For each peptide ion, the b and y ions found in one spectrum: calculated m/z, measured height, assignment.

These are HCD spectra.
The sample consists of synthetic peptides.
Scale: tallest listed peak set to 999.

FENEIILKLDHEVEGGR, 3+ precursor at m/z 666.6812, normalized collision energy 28
175.119 30 y1
277.118 509 b2
289.162 110 y3
391.161 130 b3
392.191 140 y7^2+
418.204 100 y4
449.704 50 y8^2+
506.246 90 y9^2+
517.273 210 y5
520.204 220 b4
570.294 280 y10^2+
626.836 380 y11^2+
633.288 90 b5
646.315 170 y6
676.864 20 b11^2+
683.378 759 y12^2+
739.920 519 y13^2+
746.372 40 b6
783.374 170 y7
804.441 270 y14^2+
861.463 999 y15^2+
898.401 190 y8
925.984 200 y16^2+
1011.485 180 y9
1139.580 60 y10
1215.662 20 b10
1252.664 40 y11

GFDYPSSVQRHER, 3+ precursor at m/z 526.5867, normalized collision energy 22
205.097 200 b2
320.124 260 b3
483.187 40 b4
499.760 40 y8^2+
548.286 999 y9^2+
629.818 340 y10^2+
637.799 10 b11^2+
687.331 889 y11^2+

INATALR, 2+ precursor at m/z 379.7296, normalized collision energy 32
175.119 330 y1
228.134 210 b2
288.203 70 y2
299.171 30 b3
359.240 260 y3
460.288 310 y4
471.256 10 b5
531.325 769 y5
645.368 999 y6

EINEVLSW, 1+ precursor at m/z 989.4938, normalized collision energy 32
205.097 180 y1
243.134 230 b2
292.129 170 y2
357.177 569 b3
486.219 999 b4
585.288 340 b5

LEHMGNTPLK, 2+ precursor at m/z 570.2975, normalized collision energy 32
147.113 120 y1
243.134 50 b2
260.197 30 y2
357.250 160 y3
380.193 230 b3
449.234 999 y8^2+
458.297 30 y4
511.233 40 b4
513.755 100 y9^2+
568.255 10 b5
572.340 20 y5
629.362 300 y6
682.298 30 b6
760.402 370 y7
783.345 80 b7
880.398 20 b8
897.461 170 y8
993.482 30 b9
1026.504 20 y9

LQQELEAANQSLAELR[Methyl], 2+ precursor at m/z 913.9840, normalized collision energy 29
189.135 80 y1
242.150 450 b2
302.219 210 y2
370.208 180 b3
431.261 80 y3
499.251 260 b4
502.298 180 y4
615.382 50 y5
702.414 240 y6
812.415 50 b7
830.473 150 y7
883.452 80 b8
944.516 549 y8
1015.553 689 y9
1086.590 999 y10
1215.633 749 y11
1328.717 300 y12
1457.759 210 y13
1585.818 210 y14

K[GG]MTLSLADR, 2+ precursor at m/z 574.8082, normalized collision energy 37
175.119 290 y1
290.146 30 y2
338.178 70 b5^2+
361.183 80 y3
374.186 70 b2
474.267 80 y4
475.233 50 b3
561.299 290 y5
674.383 270 y6
775.431 999 y7
906.471 400 y8

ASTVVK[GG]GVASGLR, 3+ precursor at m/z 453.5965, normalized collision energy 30
159.076 140 b2
175.119 90 y1
216.632 20 y4^2+
252.150 20 y5^2+
260.124 30 b3
288.203 20 y2
345.224 180 y3
359.193 60 b4
432.257 539 y4
451.264 260 y8^2+
458.261 20 b5
500.799 280 y9^2+
503.294 999 y5
550.333 40 y10^2+
600.857 20 y11^2+
602.362 130 y6
644.373 10 y12^2+
659.383 689 y7
700.399 10 b6
757.420 40 b7
856.489 10 b8
901.521 150 y8
1000.590 70 y9

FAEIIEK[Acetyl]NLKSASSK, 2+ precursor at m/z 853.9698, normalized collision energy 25
147.113 220 y1
219.113 230 b2
234.145 350 y2
321.177 240 y3
348.155 879 b3
392.214 70 y4
461.239 799 b4
479.246 509 y5
567.312 60 y10^2+
574.324 200 b5
607.341 230 y6
623.854 350 y11^2+
680.396 440 y12^2+
703.366 80 b6
744.917 559 y13^2+
780.436 230 y14^2+
834.468 470 y8
873.472 90 b7
987.515 80 b8
1004.573 549 y9
1100.599 290 b9
1133.616 999 y10
1246.700 929 y11
1359.784 180 y12
1386.763 80 b12
1473.795 90 b13
1560.827 70 b14

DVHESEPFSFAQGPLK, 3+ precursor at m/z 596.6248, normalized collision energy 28
147.113 110 y1
215.103 10 b2
260.197 20 y2
307.187 20 y6^2+
349.143 50 b6^2+
352.162 90 b3
357.250 100 y3
380.721 160 y7^2+
397.669 709 b7^2+
414.271 350 y4
424.237 90 y8^2+
471.204 110 b8^2+
481.204 140 b4
514.720 230 b9^2+
542.330 270 y5
546.298 210 y10^2+
568.236 110 b5
588.254 30 b10^2+
613.367 769 y6
623.772 30 b11^2+
697.279 849 b6
716.312 20 b13^2+
760.435 579 y7
794.332 200 b7
847.467 999 y8
941.400 190 b8
994.536 100 y9
1028.432 120 b9
1091.588 20 y10

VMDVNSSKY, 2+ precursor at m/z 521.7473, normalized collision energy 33
182.081 70 y1
231.116 200 b2
310.176 270 y2
346.143 310 b3
397.208 160 y3
472.213 20 y8^2+
484.240 160 y4
598.283 290 y5
697.352 210 y6
812.378 999 y7
943.419 470 y8